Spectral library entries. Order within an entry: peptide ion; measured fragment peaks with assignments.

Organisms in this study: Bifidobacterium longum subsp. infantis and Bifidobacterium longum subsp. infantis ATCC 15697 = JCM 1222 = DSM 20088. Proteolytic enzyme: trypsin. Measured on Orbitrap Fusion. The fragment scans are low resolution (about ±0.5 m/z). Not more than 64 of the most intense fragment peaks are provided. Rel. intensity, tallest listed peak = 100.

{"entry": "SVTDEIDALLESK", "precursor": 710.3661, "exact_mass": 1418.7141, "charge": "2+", "mz": [234.3, 288.3, 345.3, 346.3, 363.3, 476.4, 477.4, 514.4, 532.3, 552.9, 553.4, 589.5, 590.5, 608.5, 609.0, 617.5, 617.9, 618.5, 627.4, 628.4, 645.5, 646.3, 660.5, 661.5, 692.5, 693.0, 701.5, 702.0, 742.5, 758.5, 760.5, 761.5, 775.6, 776.5, 813.5, 814.5, 831.5, 832.5, 871.6, 888.7, 889.6, 926.6, 927.6, 944.6, 945.5, 1017.7, 1018.6, 1039.7, 1040.6, 1057.6, 1058.7, 1104.7, 1105.7, 1132.7, 1133.7, 1168.7, 1169.7, 1186.7, 1187.6, 1215.7, 1233.7, 1234.7, 1235.7, 1273.7], "y": [15.4, 6.2, 20.1, 9.2, 33.9, 68.9, 14.0, 20.7, 18.4, 5.1, 6.2, 31.1, 7.0, 11.6, 6.1, 60.8, 40.7, 6.8, 24.5, 6.7, 24.3, 4.9, 28.1, 8.1, 7.6, 9.2, 21.8, 10.3, 7.3, 6.3, 15.5, 5.3, 100.0, 30.7, 19.1, 6.4, 13.3, 6.0, 4.8, 67.9, 26.1, 34.1, 12.2, 32.6, 16.9, 27.8, 11.7, 25.0, 12.9, 32.3, 17.0, 4.9, 4.8, 30.6, 15.0, 11.7, 6.6, 25.7, 17.0, 5.5, 92.8, 53.0, 8.3, 4.7], "label": ["y2+", "b3+", "y3-H2O+", "", "y3+", "y4+", "y4+ 13C", "b5-H2O+", "b5+", "", "", "y5+", "y5+ 13C", "y11-H2O++", "", "y11++", "", "", "b6-H2O+", "b6-H2O+ 13C", "b6+", "b6+ 13C", "y6+", "y6+ 13C", "", "", "p-H2O++", "", "b7-H2O+", "y7-NH3+", "b7+", "b7+ 13C", "y7+", "y7+ 13C", "b8-H2O+", "", "b8+", "b8+ 13C", "y8-NH3+", "y8+", "y8+ 13C", "b9-H2O+", "b9-H2O+ 13C", "b9+", "b9+ 13C", "y9+", "y9+ 13C", "b10-H2O+", "b10-H2O+ 13C", "b10+", "b10+ 13C", "", "", "y10+", "y10+ 13C", "b11-H2O+", "b11-H2O+ 13C", "b11+", "b11+ 13C", "y11-H2O+", "y11+", "y11+ 13C", "", "b12+"]}
Estimated confidence: almost certain

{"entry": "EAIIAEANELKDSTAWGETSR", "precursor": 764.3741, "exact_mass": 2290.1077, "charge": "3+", "mz": [262.1, 363.2, 492.2, 549.3, 550.3, 551.3, 649.3, 649.9, 650.4, 683.9, 684.4, 684.8, 692.8, 716.4, 716.9, 717.4, 725.3, 725.8, 726.3, 734.4, 734.9, 735.4, 736.4, 737.3, 743.4, 743.9, 746.4, 746.9, 747.4, 752.4, 752.7, 753.1, 769.9, 770.4, 771.0, 778.9, 779.4, 806.5, 807.4, 833.5, 863.0, 863.5, 863.9, 872.0, 872.5, 872.9, 873.4, 891.4, 891.9, 897.4, 900.5, 900.9, 907.5, 932.9, 933.5, 934.0, 965.5, 989.6, 990.0, 990.5, 1006.8, 1015.5, 1016.0, 1054.6], "y": [5.3, 5.1, 13.6, 91.4, 21.1, 5.3, 4.9, 7.9, 6.3, 9.0, 6.8, 5.2, 6.0, 9.0, 13.3, 13.6, 28.0, 27.3, 9.2, 41.5, 23.4, 100.0, 32.6, 5.1, 7.4, 12.0, 10.9, 19.3, 6.7, 43.4, 50.9, 34.6, 18.2, 16.1, 8.5, 15.9, 14.1, 47.0, 22.1, 4.9, 13.0, 8.3, 7.2, 39.5, 35.6, 15.6, 6.4, 4.9, 6.2, 7.8, 5.9, 11.7, 7.8, 4.8, 10.2, 5.2, 7.7, 8.3, 12.5, 14.6, 5.7, 8.4, 4.7, 6.5], "label": ["y2+", "y3+", "y4+", "y5+", "y5+ 13C", "", "b12++", "", "", "b13-H2O++", "", "", "b13++", "", "", "y6-H2O+", "", "", "", "b14-H2O++", "", "y6+", "y6+ 13C", "", "b14++", "", "", "", "", "", "", "", "b15-H2O++", "", "", "b15++", "", "y7+", "y7+ 13C", "", "b16-H2O++", "", "", "b16++", "", "", "", "b17-H2O++", "", "y16++", "", "b17++", "y8+", "y17++", "", "", "", "y18++", "", "", "", "b19++", "", "b10+"]}
Estimated confidence: almost certain